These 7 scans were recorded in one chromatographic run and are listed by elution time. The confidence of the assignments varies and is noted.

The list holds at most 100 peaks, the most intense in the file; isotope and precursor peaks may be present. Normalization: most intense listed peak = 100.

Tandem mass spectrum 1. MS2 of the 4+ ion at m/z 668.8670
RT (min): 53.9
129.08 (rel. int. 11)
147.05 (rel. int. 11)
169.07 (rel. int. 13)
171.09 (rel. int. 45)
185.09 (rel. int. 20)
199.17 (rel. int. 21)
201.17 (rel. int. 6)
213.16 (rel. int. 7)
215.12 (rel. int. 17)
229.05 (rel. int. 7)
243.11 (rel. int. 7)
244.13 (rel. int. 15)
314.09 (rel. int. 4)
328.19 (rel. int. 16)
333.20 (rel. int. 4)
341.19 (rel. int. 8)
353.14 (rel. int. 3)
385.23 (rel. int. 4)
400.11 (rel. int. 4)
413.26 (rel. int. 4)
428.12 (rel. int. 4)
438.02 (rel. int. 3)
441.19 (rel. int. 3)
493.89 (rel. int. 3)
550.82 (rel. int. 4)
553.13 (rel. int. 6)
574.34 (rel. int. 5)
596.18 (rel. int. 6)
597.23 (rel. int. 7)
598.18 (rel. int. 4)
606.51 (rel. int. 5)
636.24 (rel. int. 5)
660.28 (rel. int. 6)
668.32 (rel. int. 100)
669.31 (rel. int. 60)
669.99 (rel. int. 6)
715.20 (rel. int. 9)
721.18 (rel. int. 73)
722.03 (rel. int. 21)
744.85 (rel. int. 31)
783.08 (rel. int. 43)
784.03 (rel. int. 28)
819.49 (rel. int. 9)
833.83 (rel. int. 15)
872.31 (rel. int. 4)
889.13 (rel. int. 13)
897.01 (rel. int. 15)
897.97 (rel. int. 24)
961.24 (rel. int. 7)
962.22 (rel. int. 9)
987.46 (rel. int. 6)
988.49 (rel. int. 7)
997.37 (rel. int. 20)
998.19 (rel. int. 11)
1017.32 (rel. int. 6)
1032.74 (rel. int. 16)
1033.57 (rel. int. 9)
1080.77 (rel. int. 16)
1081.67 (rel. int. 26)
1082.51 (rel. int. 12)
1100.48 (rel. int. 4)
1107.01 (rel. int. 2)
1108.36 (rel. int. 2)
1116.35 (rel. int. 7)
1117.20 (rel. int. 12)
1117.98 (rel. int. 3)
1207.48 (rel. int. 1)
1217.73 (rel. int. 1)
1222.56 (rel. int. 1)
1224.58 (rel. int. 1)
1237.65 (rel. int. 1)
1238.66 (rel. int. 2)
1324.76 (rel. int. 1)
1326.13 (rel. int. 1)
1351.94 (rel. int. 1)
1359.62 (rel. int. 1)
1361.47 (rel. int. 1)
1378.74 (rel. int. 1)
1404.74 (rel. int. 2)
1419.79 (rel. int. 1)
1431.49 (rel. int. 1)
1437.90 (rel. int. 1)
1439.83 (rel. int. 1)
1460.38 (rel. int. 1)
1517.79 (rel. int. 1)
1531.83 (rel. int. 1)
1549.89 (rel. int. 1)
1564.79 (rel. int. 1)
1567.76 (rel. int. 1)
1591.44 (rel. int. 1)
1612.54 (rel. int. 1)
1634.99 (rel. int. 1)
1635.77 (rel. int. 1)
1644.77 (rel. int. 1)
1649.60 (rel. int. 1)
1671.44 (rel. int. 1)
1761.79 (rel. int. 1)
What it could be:
#1 VVEIAPAAQ[Deamidated]LDPQLRDRLTHDSVK - moderate
#2 VVEIAPAAQLDPQLRDRLTHDSVK with an M+1 precursor - very weak
Either deamidation, or the instrument picked a heavier isotope.
Ions assigned, taking the likeliest candidate: y(1)-H2O+ at 129.08, y(1)+ at 147.05, a(2)+ at 171.09, b(2)+ at 199.17, y(2)-NH3+ at 229.05, b(3)+ at 328.19, y(3)+ at 333.20, y(7)++ at 400.11, a(4)+ at 413.26, b(4)+ at 441.19, b(14)-H2O++ or y(19)-H2O+++ at 715.20, y(19)+++ at 721.18, y(20)+++ at 744.85, y(13)++ at 783.08, y(15)++ at 897.01, y(17)++ at 997.37, y(18)++ at 1032.74, y(20)++ at 1116.35

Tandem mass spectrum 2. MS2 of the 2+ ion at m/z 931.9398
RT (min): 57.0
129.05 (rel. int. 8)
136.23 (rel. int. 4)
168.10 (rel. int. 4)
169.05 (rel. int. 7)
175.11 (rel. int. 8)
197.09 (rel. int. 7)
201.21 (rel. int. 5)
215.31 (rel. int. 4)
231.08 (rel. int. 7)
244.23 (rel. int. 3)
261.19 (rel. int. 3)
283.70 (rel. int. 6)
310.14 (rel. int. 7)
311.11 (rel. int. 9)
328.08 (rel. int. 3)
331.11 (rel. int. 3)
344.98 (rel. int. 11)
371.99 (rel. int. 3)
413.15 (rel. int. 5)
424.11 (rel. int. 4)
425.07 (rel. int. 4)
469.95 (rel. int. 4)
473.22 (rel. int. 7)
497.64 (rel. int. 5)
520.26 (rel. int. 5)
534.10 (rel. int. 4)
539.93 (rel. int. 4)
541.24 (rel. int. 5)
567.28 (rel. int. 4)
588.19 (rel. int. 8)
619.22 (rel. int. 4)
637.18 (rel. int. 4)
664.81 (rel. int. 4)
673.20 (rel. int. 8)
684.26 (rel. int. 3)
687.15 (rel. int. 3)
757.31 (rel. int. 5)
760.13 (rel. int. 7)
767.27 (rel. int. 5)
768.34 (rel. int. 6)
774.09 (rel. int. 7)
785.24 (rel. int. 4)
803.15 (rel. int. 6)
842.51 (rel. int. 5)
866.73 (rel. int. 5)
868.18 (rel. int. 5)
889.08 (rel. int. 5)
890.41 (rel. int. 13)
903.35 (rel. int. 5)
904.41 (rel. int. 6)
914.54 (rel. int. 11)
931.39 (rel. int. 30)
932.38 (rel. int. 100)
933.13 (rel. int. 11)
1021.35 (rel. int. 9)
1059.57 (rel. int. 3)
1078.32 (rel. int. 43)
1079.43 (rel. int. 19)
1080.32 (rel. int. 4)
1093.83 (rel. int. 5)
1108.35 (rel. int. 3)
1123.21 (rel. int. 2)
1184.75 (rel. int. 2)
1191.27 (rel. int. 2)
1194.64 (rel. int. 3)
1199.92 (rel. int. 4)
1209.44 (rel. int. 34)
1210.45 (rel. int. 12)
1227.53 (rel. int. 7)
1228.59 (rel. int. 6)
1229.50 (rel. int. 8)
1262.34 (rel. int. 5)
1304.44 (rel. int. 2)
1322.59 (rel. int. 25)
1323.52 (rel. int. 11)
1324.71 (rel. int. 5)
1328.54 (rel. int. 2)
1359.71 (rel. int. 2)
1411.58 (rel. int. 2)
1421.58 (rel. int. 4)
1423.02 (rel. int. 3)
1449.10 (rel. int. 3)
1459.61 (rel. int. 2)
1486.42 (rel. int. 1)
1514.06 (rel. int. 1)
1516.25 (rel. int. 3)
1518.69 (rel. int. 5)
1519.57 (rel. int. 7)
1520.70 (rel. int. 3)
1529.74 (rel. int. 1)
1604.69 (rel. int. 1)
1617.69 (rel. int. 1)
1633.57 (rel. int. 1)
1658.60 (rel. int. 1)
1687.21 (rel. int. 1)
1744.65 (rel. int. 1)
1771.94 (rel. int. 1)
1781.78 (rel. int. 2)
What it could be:
#1 TENPVLMGMSSQN[Deamidated]GQLR - very strong
Ions assigned: y(1)+ at 175.11, b(2)+ at 231.08, b(3)-NH3+ at 328.08, b(3)+ at 344.98, b(4)-H2O+ at 424.11, y(4)+ at 473.22, y(10)++ at 539.93, b(5)+ at 541.24, y(5)+ at 588.19, b(6)-NH3+ at 637.18, a(7)+ at 757.31, y(14)++ at 760.13, b(7)-H2O+ at 767.27, b(7)-NH3+ at 768.34, b(7)+ at 785.24, y(7)+ at 803.15, b(8)+ at 842.51, y(8)+ at 890.41, y(9)+ at 1021.35, y(10)+ at 1078.32, y(10)+ isotope at 1079.43, y(11)-H2O+ at 1191.27, y(11)+ at 1209.44, y(11)+ isotope at 1210.45, y(12)-H2O+ at 1304.44, y(12)+ at 1322.59, y(12)+ isotope at 1323.52, y(13)+ at 1421.58, y(14)+ at 1518.69, y(16)-NH3+ at 1744.65

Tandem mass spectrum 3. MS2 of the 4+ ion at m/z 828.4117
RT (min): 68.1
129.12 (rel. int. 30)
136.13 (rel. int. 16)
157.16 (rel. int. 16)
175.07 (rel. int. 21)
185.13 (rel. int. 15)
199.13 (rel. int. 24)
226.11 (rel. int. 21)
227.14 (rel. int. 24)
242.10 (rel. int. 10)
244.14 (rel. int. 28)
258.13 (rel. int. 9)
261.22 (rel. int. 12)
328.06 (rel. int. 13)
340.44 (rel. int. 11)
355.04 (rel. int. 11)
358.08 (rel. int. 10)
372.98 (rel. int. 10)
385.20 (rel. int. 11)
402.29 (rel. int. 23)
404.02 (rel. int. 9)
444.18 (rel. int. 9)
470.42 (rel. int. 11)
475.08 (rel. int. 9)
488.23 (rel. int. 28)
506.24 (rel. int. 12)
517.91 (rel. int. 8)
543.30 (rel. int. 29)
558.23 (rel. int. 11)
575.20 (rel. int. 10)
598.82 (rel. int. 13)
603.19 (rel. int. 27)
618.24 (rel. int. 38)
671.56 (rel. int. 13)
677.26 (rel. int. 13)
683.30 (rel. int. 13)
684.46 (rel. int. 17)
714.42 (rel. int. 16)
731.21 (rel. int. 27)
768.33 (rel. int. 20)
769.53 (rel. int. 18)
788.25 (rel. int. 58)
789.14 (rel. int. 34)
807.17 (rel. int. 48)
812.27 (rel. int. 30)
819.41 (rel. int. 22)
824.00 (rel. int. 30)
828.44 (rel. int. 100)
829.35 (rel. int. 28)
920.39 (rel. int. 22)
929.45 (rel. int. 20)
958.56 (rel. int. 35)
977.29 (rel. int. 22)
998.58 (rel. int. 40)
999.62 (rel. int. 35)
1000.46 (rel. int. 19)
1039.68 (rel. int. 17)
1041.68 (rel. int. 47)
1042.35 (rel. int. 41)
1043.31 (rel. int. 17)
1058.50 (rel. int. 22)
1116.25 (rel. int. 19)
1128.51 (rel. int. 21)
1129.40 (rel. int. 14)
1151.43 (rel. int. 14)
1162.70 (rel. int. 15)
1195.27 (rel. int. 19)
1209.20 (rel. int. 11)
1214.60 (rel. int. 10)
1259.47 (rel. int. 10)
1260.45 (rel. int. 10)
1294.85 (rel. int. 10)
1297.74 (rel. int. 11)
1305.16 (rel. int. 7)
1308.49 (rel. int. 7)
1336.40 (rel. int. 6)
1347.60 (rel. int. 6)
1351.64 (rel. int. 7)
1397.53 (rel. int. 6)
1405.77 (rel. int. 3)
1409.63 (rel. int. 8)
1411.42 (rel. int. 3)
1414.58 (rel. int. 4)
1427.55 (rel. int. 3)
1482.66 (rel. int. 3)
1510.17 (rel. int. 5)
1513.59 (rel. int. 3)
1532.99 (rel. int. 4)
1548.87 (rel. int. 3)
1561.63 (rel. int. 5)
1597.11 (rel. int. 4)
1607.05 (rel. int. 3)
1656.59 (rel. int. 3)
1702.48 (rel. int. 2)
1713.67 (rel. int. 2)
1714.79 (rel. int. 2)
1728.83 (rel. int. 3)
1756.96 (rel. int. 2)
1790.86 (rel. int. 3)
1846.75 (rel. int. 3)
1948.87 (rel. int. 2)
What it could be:
#1 LLTGLTEEEAAVSGGEIRDPDAPSIGQDGGQAR with an M+1 precursor - strong
Ions assigned: y(1)+ at 175.07, a(2)+ at 199.13, b(2)+ at 227.14, b(3)+ at 328.06, b(4)+ at 385.20, y(5)+ at 488.23, y(11)++ at 543.30, y(6)+ at 603.19, y(7)+ at 731.21, y(8)+ at 788.25, y(8)+ isotope at 789.14, y(20)++ at 998.58, y(21)++ at 1041.68, b(11)+ at 1128.51, b(11)+ isotope at 1129.40, y(24)++ at 1162.70, y(14)-NH3+ at 1351.64, y(28)-H2O++ at 1397.53, b(28)++ at 1411.42, y(30)-H2O++ at 1482.66

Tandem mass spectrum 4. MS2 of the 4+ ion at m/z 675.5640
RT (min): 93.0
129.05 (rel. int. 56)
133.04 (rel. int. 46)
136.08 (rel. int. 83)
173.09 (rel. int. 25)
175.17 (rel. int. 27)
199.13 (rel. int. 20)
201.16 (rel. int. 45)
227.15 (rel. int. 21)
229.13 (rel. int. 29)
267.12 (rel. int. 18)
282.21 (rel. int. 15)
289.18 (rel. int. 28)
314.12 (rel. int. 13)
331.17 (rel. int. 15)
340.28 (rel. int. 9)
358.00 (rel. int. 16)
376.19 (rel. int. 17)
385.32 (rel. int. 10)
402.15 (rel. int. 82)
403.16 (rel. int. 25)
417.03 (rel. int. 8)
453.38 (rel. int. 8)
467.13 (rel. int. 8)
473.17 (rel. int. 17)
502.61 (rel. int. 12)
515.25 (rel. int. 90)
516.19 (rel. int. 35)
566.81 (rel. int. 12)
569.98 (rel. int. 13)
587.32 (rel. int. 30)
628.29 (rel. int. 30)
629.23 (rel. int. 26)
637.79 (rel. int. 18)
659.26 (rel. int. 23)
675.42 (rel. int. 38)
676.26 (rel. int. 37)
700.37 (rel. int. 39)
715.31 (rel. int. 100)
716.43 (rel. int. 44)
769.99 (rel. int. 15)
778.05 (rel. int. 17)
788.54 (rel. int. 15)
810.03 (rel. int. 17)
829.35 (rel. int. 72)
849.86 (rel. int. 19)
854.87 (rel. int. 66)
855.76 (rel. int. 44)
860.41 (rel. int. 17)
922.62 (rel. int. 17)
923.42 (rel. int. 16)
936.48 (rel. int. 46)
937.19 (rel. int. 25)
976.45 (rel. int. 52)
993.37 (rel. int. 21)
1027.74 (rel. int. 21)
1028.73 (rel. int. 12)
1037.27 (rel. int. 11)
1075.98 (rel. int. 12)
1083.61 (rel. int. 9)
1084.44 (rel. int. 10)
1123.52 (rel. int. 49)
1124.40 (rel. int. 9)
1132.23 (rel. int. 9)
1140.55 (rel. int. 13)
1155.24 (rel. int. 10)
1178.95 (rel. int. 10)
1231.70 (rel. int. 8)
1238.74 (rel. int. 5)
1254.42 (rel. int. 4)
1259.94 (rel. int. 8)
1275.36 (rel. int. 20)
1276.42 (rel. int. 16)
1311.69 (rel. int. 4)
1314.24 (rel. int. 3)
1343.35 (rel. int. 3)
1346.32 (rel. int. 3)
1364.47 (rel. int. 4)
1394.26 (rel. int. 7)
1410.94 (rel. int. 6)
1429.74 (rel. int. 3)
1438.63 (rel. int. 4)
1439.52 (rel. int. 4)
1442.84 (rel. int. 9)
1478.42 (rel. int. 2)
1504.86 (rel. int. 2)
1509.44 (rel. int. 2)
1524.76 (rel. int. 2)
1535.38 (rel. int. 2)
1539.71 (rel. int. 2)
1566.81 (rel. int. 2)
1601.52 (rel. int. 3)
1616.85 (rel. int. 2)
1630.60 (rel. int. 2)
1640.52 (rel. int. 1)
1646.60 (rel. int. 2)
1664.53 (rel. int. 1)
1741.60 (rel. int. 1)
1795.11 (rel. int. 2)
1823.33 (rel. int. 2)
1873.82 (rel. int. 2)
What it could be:
#1 CCTKPES[Dehydrated]ERM[Oxidation]PCTEDYLSLILNR - very weak
#2 CCTKPE[Dehydrated]SERM[Oxidation]PCTEDYLSLILNR - very weak
#3 CCTKPESERM[Oxidation]PCT[Dehydrated]EDYLSLILNR - very weak
#4 CCTKPESE[Dehydrated]RM[Oxidation]PCTEDYLSLILNR - very weak
Too few site-determining ions to place the modification firmly.
Ions assigned, taking the likeliest candidate: imm Y at 136.08, y(1)+ at 175.17, b(5)++ at 267.12, y(2)+ at 289.18, y(3)+ at 402.15, y(3)+ isotope at 403.16, y(4)+ at 515.25, y(4)+ isotope at 516.19, y(5)+ at 628.29, y(6)+ at 715.31, y(6)+ isotope at 716.43, b(15)++ at 854.87, b(16)++ at 936.48, b(17)++ at 993.37, y(19)-H2O++ at 1123.52, b(20)-H2O++ at 1140.55, b(12)-NH3+ at 1346.32, y(12)+ at 1439.52

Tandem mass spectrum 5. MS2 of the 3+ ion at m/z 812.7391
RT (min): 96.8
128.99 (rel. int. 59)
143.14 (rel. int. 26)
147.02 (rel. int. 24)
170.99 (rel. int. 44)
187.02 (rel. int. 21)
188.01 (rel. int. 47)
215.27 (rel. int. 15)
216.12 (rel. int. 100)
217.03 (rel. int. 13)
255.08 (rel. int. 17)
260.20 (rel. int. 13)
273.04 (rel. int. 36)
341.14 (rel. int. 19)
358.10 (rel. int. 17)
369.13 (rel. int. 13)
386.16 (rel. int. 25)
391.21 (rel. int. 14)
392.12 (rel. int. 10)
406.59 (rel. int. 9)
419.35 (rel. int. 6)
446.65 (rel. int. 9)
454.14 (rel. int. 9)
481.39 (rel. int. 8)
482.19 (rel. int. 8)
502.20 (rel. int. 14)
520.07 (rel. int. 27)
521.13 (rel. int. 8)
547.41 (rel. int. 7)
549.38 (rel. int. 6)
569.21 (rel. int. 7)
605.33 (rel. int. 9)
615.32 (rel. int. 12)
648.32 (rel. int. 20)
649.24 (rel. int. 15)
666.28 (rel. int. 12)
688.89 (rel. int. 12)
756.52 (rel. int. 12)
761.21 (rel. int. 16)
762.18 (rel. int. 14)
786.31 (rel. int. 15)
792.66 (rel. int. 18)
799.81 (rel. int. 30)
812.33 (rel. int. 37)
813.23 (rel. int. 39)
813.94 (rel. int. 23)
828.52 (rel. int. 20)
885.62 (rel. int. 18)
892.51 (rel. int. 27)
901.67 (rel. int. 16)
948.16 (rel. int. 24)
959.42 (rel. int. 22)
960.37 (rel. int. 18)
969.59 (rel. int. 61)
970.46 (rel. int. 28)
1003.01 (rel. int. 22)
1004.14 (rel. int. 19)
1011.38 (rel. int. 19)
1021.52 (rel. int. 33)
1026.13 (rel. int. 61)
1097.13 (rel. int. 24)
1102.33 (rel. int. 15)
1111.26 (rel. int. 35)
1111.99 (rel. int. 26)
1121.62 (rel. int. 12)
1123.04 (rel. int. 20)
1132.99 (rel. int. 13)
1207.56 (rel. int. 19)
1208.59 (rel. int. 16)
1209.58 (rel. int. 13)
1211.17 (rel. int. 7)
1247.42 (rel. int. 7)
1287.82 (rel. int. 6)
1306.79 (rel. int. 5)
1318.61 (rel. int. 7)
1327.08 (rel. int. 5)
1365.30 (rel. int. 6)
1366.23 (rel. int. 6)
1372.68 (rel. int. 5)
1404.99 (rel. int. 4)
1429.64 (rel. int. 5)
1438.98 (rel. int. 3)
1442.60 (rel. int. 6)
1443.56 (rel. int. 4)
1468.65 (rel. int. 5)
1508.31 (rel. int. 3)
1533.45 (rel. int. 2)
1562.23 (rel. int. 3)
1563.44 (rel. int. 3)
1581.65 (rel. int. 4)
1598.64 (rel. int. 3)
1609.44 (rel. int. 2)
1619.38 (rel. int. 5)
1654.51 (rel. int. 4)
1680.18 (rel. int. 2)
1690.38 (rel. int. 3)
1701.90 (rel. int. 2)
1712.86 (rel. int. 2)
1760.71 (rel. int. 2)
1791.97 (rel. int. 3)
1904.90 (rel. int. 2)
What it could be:
#1 NTGIICTIGP[Oxidation]AS[Dehydrated]CSVEMLKEMIK - strong
Ions assigned: y(1)-H2O+ at 128.99, y(1)+ at 147.02, a(2)+ at 188.01, b(2)+ at 216.12, b(3)-H2O+ at 255.08, y(2)+ at 260.20, b(3)+ at 273.04, b(4)-NH3+ at 369.13, b(4)+ at 386.16, y(3)+ at 391.21, y(7)++ at 446.65, y(4)-H2O+ at 502.20, b(13)++ at 615.32, y(5)+ at 648.32, y(7)+ at 892.51, b(19)++ at 959.42, y(18)++ at 969.59, y(8)+ at 1021.52, y(19)++ at 1026.13, y(21)++ at 1111.26, y(10)+ at 1207.56, y(10)+ isotope at 1208.59

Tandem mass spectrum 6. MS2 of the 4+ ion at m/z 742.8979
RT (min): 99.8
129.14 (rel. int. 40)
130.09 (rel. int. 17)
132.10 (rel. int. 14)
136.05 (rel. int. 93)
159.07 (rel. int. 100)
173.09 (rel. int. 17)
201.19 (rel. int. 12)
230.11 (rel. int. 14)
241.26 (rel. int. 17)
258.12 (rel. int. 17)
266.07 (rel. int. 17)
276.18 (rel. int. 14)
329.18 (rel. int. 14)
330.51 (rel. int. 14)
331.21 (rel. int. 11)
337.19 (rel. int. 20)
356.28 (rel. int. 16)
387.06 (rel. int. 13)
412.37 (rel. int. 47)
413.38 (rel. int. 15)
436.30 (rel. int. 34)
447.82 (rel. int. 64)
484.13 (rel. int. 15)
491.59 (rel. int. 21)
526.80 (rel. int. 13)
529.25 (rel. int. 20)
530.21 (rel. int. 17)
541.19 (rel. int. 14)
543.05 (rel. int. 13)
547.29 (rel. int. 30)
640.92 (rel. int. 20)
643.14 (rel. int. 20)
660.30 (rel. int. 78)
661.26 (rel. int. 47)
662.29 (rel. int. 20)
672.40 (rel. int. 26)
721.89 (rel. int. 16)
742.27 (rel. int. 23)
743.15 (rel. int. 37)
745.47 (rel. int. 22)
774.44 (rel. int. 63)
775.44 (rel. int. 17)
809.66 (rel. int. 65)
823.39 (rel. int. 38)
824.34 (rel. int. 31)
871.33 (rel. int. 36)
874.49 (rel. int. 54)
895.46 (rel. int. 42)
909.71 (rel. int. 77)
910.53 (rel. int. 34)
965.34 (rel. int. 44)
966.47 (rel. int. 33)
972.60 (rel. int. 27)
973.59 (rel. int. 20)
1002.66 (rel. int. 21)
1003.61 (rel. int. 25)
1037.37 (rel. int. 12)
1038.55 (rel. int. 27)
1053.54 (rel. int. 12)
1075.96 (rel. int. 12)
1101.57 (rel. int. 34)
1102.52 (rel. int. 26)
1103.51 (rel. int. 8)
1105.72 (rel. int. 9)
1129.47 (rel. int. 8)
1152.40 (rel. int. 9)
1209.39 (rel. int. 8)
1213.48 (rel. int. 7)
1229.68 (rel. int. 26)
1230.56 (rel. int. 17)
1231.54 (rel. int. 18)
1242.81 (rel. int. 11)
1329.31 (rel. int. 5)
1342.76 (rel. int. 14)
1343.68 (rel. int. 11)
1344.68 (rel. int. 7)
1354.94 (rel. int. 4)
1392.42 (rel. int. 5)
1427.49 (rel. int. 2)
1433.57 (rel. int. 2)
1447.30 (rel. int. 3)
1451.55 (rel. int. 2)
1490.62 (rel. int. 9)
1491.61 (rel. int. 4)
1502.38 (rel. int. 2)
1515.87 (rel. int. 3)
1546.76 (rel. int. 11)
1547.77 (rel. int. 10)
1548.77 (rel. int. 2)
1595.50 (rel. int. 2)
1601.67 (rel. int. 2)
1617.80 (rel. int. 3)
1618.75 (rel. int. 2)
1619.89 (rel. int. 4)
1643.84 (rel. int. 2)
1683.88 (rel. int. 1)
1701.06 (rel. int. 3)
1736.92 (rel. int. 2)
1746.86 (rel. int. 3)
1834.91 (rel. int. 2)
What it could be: no peptide assigned

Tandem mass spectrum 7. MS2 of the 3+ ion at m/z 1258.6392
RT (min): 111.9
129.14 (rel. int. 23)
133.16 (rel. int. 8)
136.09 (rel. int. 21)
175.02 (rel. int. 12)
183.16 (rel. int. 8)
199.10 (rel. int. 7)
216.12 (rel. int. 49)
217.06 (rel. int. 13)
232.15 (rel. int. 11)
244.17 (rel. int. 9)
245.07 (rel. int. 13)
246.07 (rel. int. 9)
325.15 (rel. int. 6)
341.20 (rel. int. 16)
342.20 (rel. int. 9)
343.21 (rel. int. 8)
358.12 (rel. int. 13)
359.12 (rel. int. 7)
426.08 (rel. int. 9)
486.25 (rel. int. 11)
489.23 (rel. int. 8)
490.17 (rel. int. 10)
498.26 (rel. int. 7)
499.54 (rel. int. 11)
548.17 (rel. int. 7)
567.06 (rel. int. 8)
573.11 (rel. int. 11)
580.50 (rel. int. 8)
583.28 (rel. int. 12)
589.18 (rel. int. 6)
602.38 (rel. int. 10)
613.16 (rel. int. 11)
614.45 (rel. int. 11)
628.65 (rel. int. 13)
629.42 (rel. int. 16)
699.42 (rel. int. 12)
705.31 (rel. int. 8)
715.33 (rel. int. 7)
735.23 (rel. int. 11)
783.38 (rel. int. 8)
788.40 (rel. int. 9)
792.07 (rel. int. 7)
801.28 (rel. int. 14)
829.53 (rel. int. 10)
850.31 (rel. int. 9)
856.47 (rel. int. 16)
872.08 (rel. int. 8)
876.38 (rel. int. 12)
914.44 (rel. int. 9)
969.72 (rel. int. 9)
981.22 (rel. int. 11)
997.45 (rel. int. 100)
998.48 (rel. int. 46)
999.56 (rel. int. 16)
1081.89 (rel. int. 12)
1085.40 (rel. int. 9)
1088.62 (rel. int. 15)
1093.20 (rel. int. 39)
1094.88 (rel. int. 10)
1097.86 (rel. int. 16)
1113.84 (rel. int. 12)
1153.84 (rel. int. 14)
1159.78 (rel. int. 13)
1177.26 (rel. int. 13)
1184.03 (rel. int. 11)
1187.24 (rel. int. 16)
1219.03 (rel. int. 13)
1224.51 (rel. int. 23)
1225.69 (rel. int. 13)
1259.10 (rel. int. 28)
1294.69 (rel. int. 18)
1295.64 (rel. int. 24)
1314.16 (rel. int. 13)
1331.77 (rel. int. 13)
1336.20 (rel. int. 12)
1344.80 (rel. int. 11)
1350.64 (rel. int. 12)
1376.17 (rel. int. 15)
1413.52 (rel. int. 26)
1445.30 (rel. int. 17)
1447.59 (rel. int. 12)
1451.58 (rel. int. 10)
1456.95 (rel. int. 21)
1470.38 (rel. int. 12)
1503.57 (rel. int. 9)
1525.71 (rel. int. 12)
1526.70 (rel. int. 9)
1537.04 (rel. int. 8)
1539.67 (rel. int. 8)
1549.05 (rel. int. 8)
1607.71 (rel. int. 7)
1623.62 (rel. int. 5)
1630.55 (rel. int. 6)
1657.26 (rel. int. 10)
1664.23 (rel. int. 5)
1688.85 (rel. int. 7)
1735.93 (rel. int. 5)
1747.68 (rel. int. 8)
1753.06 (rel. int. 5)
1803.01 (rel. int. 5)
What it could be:
#1 LIDPGSAFLEFSQFAGYQLYGNEEVPAGGIISGIGR with an M+1 precursor - strong
Ions assigned: imm Y at 136.09, y(1)+ at 175.02, a(2)+ at 199.10, y(2)+ at 232.15, y(5)++ at 245.07, y(7)++ at 358.12, y(5)+ at 489.23, b(6)+ at 583.28, y(6)+ at 602.38, y(7)+ at 715.33, b(8)-H2O+ at 783.38, b(8)+ at 801.28, y(9)+ at 829.53, b(9)+ at 914.44, y(11)+ at 997.45, y(11)+ isotope at 998.48, y(15)-NH3+ at 1451.58, y(16)+ at 1525.71, y(16)+ isotope at 1526.70, b(15)+ at 1623.62, y(17)+ at 1688.85

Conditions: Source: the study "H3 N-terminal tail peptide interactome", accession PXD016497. The specimen is from Xenopus laevis. Sample conditions: material: egg extract; extract: biotinylated H3.3 N-terminal tail peptide pull-down, streptavidin beads. Protein cleavage by trypsin. Instrument: Orbitrap Fusion (fragmentation by HCD). Fragment tolerance: 0.5 m/z.